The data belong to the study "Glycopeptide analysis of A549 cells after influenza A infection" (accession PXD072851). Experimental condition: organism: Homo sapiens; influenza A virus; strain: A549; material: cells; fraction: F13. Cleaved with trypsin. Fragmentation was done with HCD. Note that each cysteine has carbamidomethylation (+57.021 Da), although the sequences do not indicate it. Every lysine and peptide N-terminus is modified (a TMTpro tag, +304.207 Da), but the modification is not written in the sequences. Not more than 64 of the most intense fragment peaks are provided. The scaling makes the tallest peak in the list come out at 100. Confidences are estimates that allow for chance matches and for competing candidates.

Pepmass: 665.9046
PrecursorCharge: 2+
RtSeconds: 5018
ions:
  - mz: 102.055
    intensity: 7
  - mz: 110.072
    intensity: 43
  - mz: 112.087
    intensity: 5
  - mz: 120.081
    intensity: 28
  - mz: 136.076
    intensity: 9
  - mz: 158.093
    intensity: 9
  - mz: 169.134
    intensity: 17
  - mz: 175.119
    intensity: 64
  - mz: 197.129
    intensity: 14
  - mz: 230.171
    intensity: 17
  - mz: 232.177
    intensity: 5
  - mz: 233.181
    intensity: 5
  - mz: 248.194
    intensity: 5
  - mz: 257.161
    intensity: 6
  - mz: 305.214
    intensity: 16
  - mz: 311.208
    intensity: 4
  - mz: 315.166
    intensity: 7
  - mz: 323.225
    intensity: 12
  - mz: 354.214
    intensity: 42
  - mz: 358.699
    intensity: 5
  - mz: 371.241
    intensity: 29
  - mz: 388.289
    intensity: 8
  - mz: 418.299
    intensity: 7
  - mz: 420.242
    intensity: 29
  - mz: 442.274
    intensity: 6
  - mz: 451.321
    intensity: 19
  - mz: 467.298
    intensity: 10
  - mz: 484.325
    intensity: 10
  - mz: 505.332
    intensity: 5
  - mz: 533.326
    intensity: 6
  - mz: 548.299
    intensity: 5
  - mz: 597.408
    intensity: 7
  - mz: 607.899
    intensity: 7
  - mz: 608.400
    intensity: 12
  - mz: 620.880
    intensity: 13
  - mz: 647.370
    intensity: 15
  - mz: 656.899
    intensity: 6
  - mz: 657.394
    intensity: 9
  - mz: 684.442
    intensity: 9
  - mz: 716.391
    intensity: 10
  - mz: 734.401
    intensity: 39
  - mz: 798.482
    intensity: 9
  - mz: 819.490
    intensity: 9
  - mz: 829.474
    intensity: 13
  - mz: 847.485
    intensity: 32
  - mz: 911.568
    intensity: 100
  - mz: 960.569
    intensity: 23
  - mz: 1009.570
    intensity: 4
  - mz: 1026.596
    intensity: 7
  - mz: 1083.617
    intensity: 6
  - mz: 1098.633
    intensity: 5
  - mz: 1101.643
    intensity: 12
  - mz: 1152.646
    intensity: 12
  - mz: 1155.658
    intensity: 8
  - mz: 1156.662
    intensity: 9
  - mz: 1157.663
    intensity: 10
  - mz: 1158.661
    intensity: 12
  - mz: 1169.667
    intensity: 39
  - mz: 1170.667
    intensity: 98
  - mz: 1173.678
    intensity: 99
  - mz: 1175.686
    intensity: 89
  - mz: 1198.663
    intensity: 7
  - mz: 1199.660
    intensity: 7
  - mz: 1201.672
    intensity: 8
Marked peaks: R-NH3 immonium (112.087); y1-NH3 (158.093); internal-PV-CO (169.134); y1 (175.119); internal-PV (197.129); y2-NH3 (257.161); cleaved tag (305.214); internal-LNS (315.166); y3-NH3 (354.214); y3 (371.241); b1 (420.242); y4-NH3 (467.298); y4 (484.325); a2 (505.332); b2 (533.326); y5 (597.408); b3 (647.370); precursor-H2O^2+ (656.899); precursor-NH3^2+ (657.394); y6 (684.442); b4-H2O (716.391); b4 (734.401); y7 (798.482); a5 (819.490); b5-H2O (829.474); b5 (847.485); y8 (911.568); b6 (960.569)
What it could be:
- DLNSILPVR: secure
Elemental formula: C53[13C]7H104N14[15N]2O17; Precursor mass error: +0.4 ppm; Matched intensity: 46%; Backbone bonds with an ion: 7 of 8; Protein match: Poly(A) RNA polymerase GLD2 (TENT2, Q6PIY7); Position in protein: 470-478; Order not fixed by the main ion series: P7-V8